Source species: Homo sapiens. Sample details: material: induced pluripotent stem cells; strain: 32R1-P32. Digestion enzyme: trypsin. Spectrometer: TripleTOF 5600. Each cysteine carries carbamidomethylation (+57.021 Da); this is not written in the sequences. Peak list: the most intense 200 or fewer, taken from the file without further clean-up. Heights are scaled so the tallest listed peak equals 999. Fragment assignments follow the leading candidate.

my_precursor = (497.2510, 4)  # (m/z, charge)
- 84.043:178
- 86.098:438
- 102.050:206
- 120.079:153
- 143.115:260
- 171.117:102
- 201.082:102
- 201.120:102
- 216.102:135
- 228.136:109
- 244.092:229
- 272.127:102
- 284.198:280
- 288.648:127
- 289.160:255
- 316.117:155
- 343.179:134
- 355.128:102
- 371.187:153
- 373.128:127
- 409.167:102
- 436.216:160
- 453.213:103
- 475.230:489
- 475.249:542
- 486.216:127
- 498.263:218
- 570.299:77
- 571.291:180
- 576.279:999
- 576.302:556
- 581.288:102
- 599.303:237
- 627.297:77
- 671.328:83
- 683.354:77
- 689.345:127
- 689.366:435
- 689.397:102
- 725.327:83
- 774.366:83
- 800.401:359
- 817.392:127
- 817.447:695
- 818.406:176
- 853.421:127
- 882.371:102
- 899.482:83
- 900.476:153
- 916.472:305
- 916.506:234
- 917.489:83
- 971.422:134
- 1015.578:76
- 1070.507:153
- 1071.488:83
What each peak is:
289.16: y2+ +NR
475.25: y3+ +W
576.28: y4+ +T
288.65: y4++
689.37: y5+ +I
817.45: y6+ +Q
916.51: y7+ +V
1015.58: y8+ +V
371.19: b4+
486.22: b5+ +D
599.30: b6+ +I
971.42: b9+ +ENE
1070.51: b10+ +V
800.40: y6-NH3+
899.48: y7-NH3+
581.29: b6-H2O+
228.14: int(VQ)
244.09: int(EN)
84.04: imm(E-H2O)
86.10: imm(L/I)
Proposed sequence: GLAEDIENEVVQITWNR - near certain
Modified residues: none
Chemical formula: C86H136N24O30
Error: -5.3 ppm
Explained intensity: 50%
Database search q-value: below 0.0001
Protein: 116 kDa U5 small nuclear ribonucleoprotein component (EFTUD2, Q15029)
Protein positions: 695-711
Order not shown by the fragments: G1-E4, E7-E9, N16-R17